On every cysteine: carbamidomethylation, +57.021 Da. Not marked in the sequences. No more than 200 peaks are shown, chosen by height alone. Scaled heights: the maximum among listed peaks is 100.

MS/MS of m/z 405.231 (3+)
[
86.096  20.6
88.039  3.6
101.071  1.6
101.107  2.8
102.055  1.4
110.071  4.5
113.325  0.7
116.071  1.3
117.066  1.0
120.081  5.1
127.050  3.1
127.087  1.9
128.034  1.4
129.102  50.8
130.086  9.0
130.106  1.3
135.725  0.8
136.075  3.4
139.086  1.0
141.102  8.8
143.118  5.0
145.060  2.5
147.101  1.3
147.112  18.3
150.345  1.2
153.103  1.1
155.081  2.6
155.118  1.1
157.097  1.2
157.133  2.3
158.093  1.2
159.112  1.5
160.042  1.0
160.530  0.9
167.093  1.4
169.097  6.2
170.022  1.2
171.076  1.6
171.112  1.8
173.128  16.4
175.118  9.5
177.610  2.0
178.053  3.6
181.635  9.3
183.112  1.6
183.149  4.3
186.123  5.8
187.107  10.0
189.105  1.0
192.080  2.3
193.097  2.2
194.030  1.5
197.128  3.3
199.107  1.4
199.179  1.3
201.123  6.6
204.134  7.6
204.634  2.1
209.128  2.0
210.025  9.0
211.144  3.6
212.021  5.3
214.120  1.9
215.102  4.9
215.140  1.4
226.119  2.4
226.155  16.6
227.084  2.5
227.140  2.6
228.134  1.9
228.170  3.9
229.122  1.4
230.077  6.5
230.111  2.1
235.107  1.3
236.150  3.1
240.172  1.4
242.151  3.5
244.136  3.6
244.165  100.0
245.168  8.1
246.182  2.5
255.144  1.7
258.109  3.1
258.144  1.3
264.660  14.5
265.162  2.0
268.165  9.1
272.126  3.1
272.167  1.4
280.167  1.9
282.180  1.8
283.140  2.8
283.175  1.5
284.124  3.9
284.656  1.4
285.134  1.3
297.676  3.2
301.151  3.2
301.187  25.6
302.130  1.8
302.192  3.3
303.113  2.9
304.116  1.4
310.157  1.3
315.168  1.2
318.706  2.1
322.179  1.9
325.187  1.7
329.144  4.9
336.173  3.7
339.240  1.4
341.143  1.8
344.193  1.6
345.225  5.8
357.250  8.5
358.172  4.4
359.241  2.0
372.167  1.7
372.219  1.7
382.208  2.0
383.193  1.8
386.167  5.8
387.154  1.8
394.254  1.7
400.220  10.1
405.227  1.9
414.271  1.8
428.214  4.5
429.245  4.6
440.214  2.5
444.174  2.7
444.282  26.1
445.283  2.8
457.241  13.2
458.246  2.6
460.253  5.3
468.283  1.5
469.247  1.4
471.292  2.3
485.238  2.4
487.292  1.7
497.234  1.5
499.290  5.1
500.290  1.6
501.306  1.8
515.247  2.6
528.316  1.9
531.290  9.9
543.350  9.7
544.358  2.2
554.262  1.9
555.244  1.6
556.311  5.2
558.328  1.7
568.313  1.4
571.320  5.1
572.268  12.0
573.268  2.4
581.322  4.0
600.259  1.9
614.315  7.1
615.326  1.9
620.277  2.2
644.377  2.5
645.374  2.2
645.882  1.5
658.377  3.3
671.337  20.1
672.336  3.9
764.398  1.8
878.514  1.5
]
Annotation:
y1 +K	147.112
y2 +P	244.165
y3 +L	357.250
y4 +S	444.282
y5 +V	543.350
y6 +D	658.377
b1 +[Carbamyl]-L	157.097
b4 +KGD	457.241
b4^2	229.122
b5 +V	556.311
b6 +D	671.337
b6^2	336.173
y1-NH3	130.086
y2-H2O	226.155
y2-NH3	227.140
y3-H2O	339.240
b2-NH3	268.165
b3-NH3	325.187
b4-NH3	440.214
a1	129.102
a4	429.245
a5	528.316
int(VS-CO)	159.112
int(VS-H2O)	169.097
int(SL-CO)	173.128
int(SL-H2O)	183.112
int(LP-CO)	183.149
int(KG)	186.123
int(VS)	187.107
int(SL)	201.123
int(LP)	211.144
int(DV)	215.102
int(GDV)	272.126
int(KGD)	301.151
int(GDVD)	387.154
int(KGDV)	400.220
immonium L/I	86.096
immonium D	88.039
immonium K	101.107
a1+i	130.106
y2+i	245.168
y4+i	445.283
b4+i	458.246
y5+i	544.358
b6+i	672.336
Interpretation: [Carbamyl]-LKGDVDVSLPK
Match confidence: highly likely
Elemental formula: C53H92N14O18 | Intensity explained: 53% | Bond coverage: 8 of 10 | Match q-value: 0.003 | Source protein: AHNAK nucleoprotein (Ahnak, E9Q616) | Residues: 4049-4059 | Precursor neutral mass: 1212.671 Da | Order taken from the database: K2-D4

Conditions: The sample derives from Mus musculus. Conditions of this sample: material: keratinocytes; genotype: Cre-inducible TurboID-MAP3K1 transgenic. The proteins were cleaved with trypsin. Mass spectrometer Orbitrap Eclipse, fragmentation HCD.